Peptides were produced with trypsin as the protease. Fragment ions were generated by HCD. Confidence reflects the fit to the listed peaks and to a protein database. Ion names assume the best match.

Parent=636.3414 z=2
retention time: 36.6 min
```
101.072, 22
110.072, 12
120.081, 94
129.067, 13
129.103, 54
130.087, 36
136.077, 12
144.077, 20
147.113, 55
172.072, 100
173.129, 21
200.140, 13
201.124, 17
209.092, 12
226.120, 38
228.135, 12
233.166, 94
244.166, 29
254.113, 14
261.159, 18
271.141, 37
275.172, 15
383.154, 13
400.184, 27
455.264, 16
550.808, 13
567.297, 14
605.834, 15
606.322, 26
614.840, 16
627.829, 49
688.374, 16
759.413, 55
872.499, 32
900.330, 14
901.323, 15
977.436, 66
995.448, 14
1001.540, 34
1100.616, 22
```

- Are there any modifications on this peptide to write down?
  Yes; carbamylation on the N-terminus.

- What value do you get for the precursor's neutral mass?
  The calculation (m/z − 1.00728) × 2 returns 1270.668 Da.

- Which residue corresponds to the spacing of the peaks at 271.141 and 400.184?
  Gap 129.043: glutamate (E), residue mass 129.043.

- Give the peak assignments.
  147.113	y1
275.172	y3
688.374	y6
759.413	y7
872.499	y8
1001.540	y9
1100.616	y10
550.808	y10^2
172.072	b1
271.141	b2
400.184	b3
129.103	y1-H2O
130.087	y1-NH3
200.140	y2-H2O
201.124	y2-NH3
254.113	b2-NH3
383.154	b3-NH3
144.077	a1
627.829	parent-NH3^2
129.067	int(GA)
101.072	Q immonium

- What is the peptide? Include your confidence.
    (+43.01)-QVEIAQREGAK (0.99)